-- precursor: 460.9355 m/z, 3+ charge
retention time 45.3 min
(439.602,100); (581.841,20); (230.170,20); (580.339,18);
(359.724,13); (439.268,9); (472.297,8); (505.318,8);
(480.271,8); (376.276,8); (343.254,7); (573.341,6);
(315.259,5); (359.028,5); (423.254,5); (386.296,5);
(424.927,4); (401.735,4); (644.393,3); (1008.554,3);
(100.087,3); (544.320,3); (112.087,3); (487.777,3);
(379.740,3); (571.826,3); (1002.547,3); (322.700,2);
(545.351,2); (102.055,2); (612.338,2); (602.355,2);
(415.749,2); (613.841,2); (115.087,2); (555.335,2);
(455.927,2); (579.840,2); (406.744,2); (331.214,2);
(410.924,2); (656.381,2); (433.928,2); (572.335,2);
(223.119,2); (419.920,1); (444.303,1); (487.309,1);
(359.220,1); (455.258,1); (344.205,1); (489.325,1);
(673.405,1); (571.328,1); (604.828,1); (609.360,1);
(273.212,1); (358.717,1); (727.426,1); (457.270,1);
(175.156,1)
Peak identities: y1+ +K(tmt) at 376.276, y2+ +E at 505.318, y3++ +R at 331.214, y5++ +TM(ox) at 455.258, b1+ +(tmt)-I at 343.254, b2+ +E at 472.297, b3+ +T at 573.341, y2-H2O+ at 487.309, y3-NH3+ at 644.393, y3-NH3++ at 322.700, y5-CH4SO++ at 423.254, b3-H2O+ at 555.335, b4-CH4SO+ at 656.381, a1+ at 315.259, a2+ at 444.303, a3+ at 545.351, precursor-CH4SO+++ at 439.602, E immonium at 102.055, R-NH3 immonium at 112.087, whole tag at 230.170
Shortlist:
1) (tmt)-IETM(ox)REK(tmt), 0.99
Modified residues: a TMT 6/10/11-plex tag on the N-terminus, oxidation on M4 and a TMT 6/10/11-plex tag on K7; Chemical formula: C53[13C]8H107N13[15N]2O18S; Theoretical neutral mass: 1379.7848 Da; Explained intensity: 57%; Protein match: Albumin (ALB, P02769); Location: 205-211; Measured neutral mass: 1379.785 Da

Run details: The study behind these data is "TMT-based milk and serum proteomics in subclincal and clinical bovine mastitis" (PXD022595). Biological source: Bos taurus. BCA protein assay; 35 µg protein reduced (DTT), alkylated (IAA), acetone-precipitated, trypsin-digested; TMT sixplex labelling with pooled internal standard; DDA LC-MS/MS on Q Exactive. Recorded for this sample: material: serum. Digested with trypsin. The instrument in this experiment was Q Exactive.